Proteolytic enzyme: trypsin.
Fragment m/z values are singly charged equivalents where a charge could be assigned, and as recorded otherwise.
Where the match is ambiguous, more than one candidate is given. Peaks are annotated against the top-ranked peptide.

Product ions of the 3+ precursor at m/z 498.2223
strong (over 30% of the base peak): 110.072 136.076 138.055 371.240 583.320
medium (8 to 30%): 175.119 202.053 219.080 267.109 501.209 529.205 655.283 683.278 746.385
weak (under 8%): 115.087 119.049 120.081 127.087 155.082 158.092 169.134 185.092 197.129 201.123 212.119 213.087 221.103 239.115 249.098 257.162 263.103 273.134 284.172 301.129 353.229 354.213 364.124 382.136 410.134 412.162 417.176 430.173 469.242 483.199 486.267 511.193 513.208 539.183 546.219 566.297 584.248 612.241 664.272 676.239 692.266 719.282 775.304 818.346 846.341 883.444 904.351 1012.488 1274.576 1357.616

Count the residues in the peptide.
12 amino acid residues.

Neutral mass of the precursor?
First m/z − 1.00728, then × 3: 1491.645 Da.

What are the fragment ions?
175.119 (y1 +R), 371.240 (y3 +PV), 486.267 (y4 +D), 583.320 (y5 +P), 746.385 (y6 +Y), 883.444 (y7 +H), 1012.488 (y8 +E), 1274.576 (y10 +FD), 219.080 (b2 +AM[Oxidation]), 158.092 (y1-NH3), 257.162 (y2-NH3), 353.229 (y3-H2O), 354.213 (y3-NH3), 469.242 (y4-NH3), 566.297 (y5-NH3), 1357.616 (y11-CH4SO), 155.082 (b2-CH4SO), 417.176 (b4-CH4SO), 546.219 (b5-CH4SO), 683.278 (b6-CH4SO), 846.341 (b7-CH4SO), 169.134 (internal PV-CO), 185.092 (internal PD-CO), 197.129 (internal PV), 213.087 (internal PD), 239.115 (internal EH-CO), 249.098 (internal EH-H2O), 263.103 (internal FD), 267.109 (internal EH), 273.134 (internal HY-CO), 301.129 (internal HY), 364.124 (internal DEH-H2O), 382.136 (internal DEH), 412.162 (internal EHY-H2O), 430.173 (internal EHY), 513.208 (internal HYPD), 529.205 (internal FDEH), 539.183 (internal M[Oxidation]FDE), 110.072 (imm. H), 120.081 (imm. F), 136.076 (imm. Y)

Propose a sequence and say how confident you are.
AM[Oxidation]FDEHYPDPVR - 99%